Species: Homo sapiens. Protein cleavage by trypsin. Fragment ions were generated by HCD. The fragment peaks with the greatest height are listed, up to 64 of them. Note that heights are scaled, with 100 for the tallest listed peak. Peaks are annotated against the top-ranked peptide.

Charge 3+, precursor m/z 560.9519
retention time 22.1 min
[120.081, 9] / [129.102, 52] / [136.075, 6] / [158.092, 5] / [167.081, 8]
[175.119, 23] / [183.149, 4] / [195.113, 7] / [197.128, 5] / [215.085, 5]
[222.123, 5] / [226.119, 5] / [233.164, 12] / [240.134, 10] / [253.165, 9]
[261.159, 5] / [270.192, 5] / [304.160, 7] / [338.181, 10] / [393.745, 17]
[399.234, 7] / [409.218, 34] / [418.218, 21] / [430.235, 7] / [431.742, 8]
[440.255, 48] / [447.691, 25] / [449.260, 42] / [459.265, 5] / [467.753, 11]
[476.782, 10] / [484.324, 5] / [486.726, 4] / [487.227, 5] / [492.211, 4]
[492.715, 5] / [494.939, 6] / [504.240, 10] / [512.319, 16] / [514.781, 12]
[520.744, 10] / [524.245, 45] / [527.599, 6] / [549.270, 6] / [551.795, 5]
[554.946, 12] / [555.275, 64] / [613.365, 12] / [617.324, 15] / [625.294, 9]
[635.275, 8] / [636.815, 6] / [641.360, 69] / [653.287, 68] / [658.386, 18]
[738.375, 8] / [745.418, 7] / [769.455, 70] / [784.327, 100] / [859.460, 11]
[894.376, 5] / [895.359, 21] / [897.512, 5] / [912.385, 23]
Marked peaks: 175.119 -> y1 +R | 338.181 -> y2 +Y | 409.218 -> y3 +A | 524.245 -> y4 +D | 653.287 -> y5 +E | 784.327 -> y6 +M | 912.385 -> y7 +Q | 520.744 -> y8^2+ +K | 270.192 -> b2 +IR | 399.234 -> b3 +E | 512.319 -> b4 +L | 641.360 -> b5 +E | 769.455 -> b6 +K | 897.512 -> b7 +Q | 449.260 -> b7^2+ | 514.781 -> b8^2+ +M | 636.815 -> b10^2+ +ED | 158.092 -> y1-NH3 | 635.275 -> y5-H2O | 894.376 -> y7-H2O | 895.359 -> y7-NH3 | 447.691 -> y7-H2O^2+ | 253.165 -> b2-NH3 | 440.255 -> b7-H2O^2+ | 484.324 -> a4 | 613.365 -> a5 | 554.946 -> precursor-H2O^3+ | 555.275 -> precursor-NH3^3+ | 136.075 -> immonium Y
Call: IRELEKQMEDAYR
Probability correct: 99%
Not ruled out: none found
Modified residues: none; Elemental formula: C71H117N21O24S; Calculated monoisotopic mass: 1679.8301 Da; Error: +2.2 ppm; Explained intensity: 70%; Protein match: Uncharacterized protein NKAPD1 (NKAPD1, Q6ZUT1); Order not fixed by the main ion series: I1-R2